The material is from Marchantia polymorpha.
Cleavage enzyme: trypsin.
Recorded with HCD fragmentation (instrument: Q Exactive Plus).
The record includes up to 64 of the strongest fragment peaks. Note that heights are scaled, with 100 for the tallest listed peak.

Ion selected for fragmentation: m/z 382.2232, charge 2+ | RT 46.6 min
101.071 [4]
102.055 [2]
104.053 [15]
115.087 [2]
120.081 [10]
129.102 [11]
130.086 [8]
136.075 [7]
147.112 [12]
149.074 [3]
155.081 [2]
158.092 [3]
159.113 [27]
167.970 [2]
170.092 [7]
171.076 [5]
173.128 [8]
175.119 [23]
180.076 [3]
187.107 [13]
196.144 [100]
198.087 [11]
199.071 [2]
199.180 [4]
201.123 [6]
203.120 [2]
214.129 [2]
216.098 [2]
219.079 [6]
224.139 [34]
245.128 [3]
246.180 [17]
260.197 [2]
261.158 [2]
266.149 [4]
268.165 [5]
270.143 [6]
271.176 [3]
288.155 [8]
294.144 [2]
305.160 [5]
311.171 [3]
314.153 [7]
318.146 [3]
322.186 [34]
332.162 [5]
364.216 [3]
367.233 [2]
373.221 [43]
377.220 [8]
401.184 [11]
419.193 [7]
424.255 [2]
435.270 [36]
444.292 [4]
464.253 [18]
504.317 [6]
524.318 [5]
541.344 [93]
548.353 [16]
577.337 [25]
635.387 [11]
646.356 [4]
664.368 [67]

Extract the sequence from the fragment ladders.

For precursor m/z 382.2232 and charge 2+: neutral mass 762.432 Da.

y series from the C-terminal end, starting value H2O + H+ (19.018):
y1 147.112: +128.094 = K
y2 246.180: +99.068 = V
y3 377.220: +131.040 = M
y4 464.253: +87.033 = S
y5 577.337: +113.084 = L/I
y6 664.368: +87.031 = S
Subtract the last y ion from the whole peptide (MH+): 99.07 = V

We match the spectrum to VSLSMVK, calculated mass 762.431 Da. Caveat: nothing in these steps tells L from I.

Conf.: 0.99
Peak annotations: immonium M (104.053); y1-H2O (129.102); y1-NH3 (130.086); y1 (147.112); a2 (159.113); b2 (187.107); y2 (246.180); internal SLS-H2O (270.143); internal SLS (288.155); internal LSM-H2O (314.153); internal SMV (318.146); internal LSM (332.162); precursor-H2O²⁺ (373.221); y3 (377.220); internal SLSM (419.193); y4 (464.253); y5 (577.337); y6-H2O (646.356); y6 (664.368)